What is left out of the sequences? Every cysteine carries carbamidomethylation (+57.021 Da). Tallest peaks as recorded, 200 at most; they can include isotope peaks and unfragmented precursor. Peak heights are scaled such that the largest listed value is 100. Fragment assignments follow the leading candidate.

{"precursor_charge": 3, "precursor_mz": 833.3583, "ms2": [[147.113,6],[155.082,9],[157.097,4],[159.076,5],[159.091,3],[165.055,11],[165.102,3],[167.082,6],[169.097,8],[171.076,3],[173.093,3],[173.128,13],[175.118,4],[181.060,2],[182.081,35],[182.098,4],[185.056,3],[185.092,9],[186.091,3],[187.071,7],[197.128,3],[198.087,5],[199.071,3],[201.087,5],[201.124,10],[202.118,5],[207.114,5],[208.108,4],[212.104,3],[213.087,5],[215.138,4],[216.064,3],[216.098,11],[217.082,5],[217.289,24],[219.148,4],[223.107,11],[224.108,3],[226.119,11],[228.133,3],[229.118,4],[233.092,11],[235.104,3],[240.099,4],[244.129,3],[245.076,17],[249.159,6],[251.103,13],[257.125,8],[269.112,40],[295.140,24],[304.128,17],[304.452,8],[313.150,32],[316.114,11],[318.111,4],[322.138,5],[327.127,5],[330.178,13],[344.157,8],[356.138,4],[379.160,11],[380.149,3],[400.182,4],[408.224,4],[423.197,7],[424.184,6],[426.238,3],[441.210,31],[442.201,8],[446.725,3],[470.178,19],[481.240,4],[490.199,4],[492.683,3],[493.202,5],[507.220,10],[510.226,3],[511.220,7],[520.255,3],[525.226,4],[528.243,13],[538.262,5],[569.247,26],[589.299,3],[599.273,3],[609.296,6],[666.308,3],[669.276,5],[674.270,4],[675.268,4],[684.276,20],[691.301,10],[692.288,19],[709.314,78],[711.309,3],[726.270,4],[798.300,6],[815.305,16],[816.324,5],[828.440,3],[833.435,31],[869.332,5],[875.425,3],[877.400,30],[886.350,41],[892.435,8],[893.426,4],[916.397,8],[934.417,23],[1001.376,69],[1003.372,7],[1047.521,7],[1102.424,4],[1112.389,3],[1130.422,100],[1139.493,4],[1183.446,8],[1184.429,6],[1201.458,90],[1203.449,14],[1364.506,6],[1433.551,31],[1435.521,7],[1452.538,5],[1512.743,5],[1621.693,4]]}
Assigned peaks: 182.081 (y1 +Y), 269.112 (y2 +S), 525.226 (y4 +QQ), 709.314 (y6 +PS), 877.400 (y8 +PA), 934.417 (y9 +G), 1047.521 (y10 +I), 470.178 (b4), 569.247 (b5 +V), 684.276 (b6 +D), 815.305 (b7 +M), 886.350 (b8 +A), 1001.376 (b9 +D), 1130.422 (b10 +E), 1201.458 (b11 +A), 1364.506 (b12 +Y), 726.270 (b13^2 +S), 251.103 (y2-18), 379.160 (y3-18), 380.149 (y3-17), 507.220 (y4-18), 691.301 (y6-18), 692.288 (y6-17), 916.397 (y9-18), 185.056 (b2-17), 798.300 (b7-17), 869.332 (b8-17), 492.683 (b9-17^2), 1112.389 (b10-18), 1183.446 (b11-18), 1184.429 (b11-17), 1433.551 (b13-18), 1102.424 (a10), 155.082 (internal GP), 157.097 (internal PS-28), 159.076 (internal AD-28), 167.082 (internal PS-18), 169.097 (internal PA), 173.128 (internal SI-28), 185.092 (internal PS), 187.071 (internal AD), 198.087 (internal SQ-18), 201.087 (internal EA), 201.124 (internal SI), 207.114 (internal AY-28), 216.098 (internal SQ), 217.082 (internal DE-28), 226.119 (internal GPA), 235.104 (internal AY), 245.076 (internal DE), 257.125 (internal QQ), 295.140 (internal PSQ-18), 304.128 (internal AYS-18), 313.150 (internal PSQ), 316.114 (internal ADE), 318.111 (internal DMA), 322.138 (internal AYS), 344.157 (internal SQQ), 356.138 (internal SMH), 441.210 (internal PSQQ), 481.240 (internal PAPSQ), 609.296 (internal PAPSQQ)
Peptide: NSMHVDMADEAYSIGPAPSQQSY [99%]
Elemental formula: C105H156N28O39S2; Precursor mass error: +0.2 ppm; Cleavages seen: 16 of 22; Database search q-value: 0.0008; Protein's organism: Homo sapiens; Neutral mass: 2497.053 Da; Cleavage: one end was not made by the enzyme; Order not fixed by the main ion series: N1-H4, P16-A17, P18-S19

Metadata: The sample material stems from Homo sapiens. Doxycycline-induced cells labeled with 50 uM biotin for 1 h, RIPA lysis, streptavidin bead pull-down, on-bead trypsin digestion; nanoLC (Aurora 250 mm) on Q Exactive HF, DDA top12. Sample conditions: material: cells; extract: streptavidin pull-down of biotinylated proteins. Digestion protease: trypsin. The spectra were recorded on Q Exactive HF. The software merged each recognised isotope cluster into one peak at charge 1.